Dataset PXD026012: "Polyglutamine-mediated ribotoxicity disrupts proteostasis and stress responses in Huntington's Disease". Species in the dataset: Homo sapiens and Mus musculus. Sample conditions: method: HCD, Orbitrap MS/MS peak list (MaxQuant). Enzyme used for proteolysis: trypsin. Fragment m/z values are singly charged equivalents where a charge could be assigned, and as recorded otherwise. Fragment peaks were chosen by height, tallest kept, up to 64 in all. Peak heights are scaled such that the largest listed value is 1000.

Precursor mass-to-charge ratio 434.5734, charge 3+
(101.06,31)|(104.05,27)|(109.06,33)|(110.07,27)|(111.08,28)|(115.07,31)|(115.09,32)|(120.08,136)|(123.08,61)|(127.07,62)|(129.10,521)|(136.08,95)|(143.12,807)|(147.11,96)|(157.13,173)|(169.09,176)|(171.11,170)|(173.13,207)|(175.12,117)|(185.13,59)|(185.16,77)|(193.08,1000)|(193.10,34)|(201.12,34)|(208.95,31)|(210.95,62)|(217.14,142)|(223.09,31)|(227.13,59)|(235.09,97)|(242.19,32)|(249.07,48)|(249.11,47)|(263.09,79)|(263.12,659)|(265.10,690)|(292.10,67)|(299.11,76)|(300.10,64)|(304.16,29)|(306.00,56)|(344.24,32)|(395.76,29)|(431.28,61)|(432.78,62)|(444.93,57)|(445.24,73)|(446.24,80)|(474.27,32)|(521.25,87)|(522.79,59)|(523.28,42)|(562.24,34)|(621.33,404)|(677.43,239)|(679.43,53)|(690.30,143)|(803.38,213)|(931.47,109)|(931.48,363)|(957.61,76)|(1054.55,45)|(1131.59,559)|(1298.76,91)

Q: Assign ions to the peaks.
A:
- 175.12: y1
- 304.16: y2
- 562.24: y4
- 690.30: y5
- 803.38: y6
- 931.48: y7
- 522.79: y8++
- 1131.59: y9
- 171.11: b2
- 143.12: a2

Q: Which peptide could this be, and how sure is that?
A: GISIKLQEEER
How sure: 99%
Other contenders: none close